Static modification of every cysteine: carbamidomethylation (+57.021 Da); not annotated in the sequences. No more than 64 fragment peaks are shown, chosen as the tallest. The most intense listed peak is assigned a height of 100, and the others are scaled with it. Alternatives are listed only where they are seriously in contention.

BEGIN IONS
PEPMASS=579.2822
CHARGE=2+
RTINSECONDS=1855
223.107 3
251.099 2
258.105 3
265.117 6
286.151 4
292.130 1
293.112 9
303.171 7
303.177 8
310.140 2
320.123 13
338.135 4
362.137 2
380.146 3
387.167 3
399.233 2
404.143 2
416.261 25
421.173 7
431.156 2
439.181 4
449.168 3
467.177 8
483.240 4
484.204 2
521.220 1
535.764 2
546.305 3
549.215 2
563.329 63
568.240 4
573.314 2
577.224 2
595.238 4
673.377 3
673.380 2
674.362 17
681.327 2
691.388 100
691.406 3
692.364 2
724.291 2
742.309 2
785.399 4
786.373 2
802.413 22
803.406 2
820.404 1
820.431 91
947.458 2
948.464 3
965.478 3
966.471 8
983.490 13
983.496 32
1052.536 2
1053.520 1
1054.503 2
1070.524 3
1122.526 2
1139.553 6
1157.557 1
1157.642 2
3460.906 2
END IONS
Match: SSYEQFLQR - confident
Mods: none | Calculated monoisotopic mass: 1156.5513 Da | Error: -1.2 ppm | Cleavages seen: 7 of 8 | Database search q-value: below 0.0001 | Protein match: DNA-directed RNA polymerase subunit beta (rpoB, B8GZW7) | Location: 33-41 | Organism: Caulobacter vibrioides
Labelled peaks:
- 691.388: y5+
- 820.431: y6+
- 563.329: y4+
- 983.496: y7+
- 416.261: y3+
- 802.413: y6-H2O+
- 674.362: y5-NH3+
- 320.123: b3-H2O+
- 293.112: int. YE
- 303.177: y2+
- 467.177: b4+
- 966.471: y7-NH3+
- 421.173: int. YEQ
- 265.117: int. YE-CO
- 483.240: y7-H2O++
- 595.238: b5+
- 286.151: y2-NH3+
- 568.240: int. YEQF
- 338.135: b3+
- 439.181: a4+
- 1070.524: y8+
- 965.478: y7-H2O+
- 546.305: y4-NH3+
- 449.168: b4-H2O+
- 380.146: int. SYE
- 742.309: b6+
- 724.291: b6-H2O+
- 577.224: b5-H2O+
- 310.140: a3+
- 803.406: y6-NH3+
- 535.764: y8++
- 399.233: y3-NH3+
- 362.137: int. SYE-H2O
- 1157.557: parent+

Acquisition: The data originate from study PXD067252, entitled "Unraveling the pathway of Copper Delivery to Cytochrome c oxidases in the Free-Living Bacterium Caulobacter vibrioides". The sample was obtained from Caulobacter vibrioides NA1000. Conditions of this sample: strain: NA1000; material: whole cells. Digestion enzyme: trypsin. The mass spectrometer was timsTOF Pro.